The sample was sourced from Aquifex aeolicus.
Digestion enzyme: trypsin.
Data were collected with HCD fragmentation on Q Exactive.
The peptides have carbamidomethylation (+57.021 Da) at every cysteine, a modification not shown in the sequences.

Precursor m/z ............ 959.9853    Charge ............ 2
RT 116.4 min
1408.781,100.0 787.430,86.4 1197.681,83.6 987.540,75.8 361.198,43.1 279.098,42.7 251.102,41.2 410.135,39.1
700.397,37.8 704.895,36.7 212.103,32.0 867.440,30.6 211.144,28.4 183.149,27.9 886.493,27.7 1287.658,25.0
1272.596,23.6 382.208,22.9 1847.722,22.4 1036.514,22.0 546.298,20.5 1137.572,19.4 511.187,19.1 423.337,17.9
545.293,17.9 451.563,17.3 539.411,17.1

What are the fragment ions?
- 183.15: int PI-CO
- 211.14: int PI
- 212.10: int PN
- 251.10: a2
- 279.10: b2
- 410.14: b3
- 511.19: b4
- 700.40: y6
- 704.90: y13++
- 787.43: y7
- 886.49: y8
- 987.54: y9
- 1197.68: y11
- 1408.78: y13

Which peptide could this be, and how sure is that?
* DYMTPNPITVSPNQTLK [99%]

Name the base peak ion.
m/z 1408.781 is identified as y13, representing the last 13 residues (PNPITVSPNQTLK), charge 1+.

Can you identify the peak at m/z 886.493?
The peak at m/z 886.493 is the ion y8, which here means the last 8 residues (VSPNQTLK), charge 1+.

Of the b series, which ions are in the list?
b2, b3 and b4.

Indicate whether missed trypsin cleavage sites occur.
No site was missed.